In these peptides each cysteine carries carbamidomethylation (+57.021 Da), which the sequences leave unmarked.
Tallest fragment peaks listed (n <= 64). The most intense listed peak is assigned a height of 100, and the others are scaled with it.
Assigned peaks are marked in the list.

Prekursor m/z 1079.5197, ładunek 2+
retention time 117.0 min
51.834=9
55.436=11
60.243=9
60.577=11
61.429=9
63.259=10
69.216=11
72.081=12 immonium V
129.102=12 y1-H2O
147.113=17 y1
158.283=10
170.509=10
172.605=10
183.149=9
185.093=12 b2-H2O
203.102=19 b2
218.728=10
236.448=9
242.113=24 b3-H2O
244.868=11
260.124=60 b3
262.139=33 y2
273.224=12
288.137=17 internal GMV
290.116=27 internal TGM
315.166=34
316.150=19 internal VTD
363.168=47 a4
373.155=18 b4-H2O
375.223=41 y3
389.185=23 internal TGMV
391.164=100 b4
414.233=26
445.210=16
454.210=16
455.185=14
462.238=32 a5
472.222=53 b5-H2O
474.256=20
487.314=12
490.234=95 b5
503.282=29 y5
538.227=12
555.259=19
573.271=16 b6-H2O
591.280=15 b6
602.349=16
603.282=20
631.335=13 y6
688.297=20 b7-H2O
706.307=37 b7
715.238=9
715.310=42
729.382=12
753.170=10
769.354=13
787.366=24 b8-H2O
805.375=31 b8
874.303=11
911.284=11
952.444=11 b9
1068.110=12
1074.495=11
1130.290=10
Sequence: TTGMVTDVFPLSDYQGALDK
P(correct): 99%
Elemental formula: C95H148N22O33S; Calculated monoisotopic mass: 2157.0300 Da; Precursor mass error: -2.4 ppm; Bonds covered: 13 of 19; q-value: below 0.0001; Taxon: Cryptococcus neoformans; Stretches of unproven order: P10-Y14, G16-A17

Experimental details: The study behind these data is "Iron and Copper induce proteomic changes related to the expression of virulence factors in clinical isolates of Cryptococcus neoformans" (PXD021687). The sample was obtained from Cryptococcus neoformans VNI. The sample: strain: clinical isolate 2807 (VNI); material: cytoplasmic protein extract of yeast cells; medium: minimal medium. The enzyme used for digestion was trypsin. Instrument of acquisition: Q Exactive HF.